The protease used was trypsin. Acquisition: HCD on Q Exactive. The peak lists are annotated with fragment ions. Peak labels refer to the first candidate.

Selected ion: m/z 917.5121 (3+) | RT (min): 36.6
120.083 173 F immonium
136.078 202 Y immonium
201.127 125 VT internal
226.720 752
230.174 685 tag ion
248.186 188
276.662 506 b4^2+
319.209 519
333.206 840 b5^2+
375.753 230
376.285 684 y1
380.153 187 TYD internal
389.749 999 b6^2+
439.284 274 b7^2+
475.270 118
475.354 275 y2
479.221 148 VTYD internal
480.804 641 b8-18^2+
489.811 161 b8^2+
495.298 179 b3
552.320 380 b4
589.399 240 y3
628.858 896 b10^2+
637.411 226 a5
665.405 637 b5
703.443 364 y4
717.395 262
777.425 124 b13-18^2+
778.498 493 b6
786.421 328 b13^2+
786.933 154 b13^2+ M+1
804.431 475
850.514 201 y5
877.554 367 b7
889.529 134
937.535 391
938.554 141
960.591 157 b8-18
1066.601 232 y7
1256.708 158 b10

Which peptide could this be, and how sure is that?
1. [+229.1629]-GAHGIIVTYDVTDLESFNNVK[+229.1629] - firm

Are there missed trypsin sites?
No missed cleavages.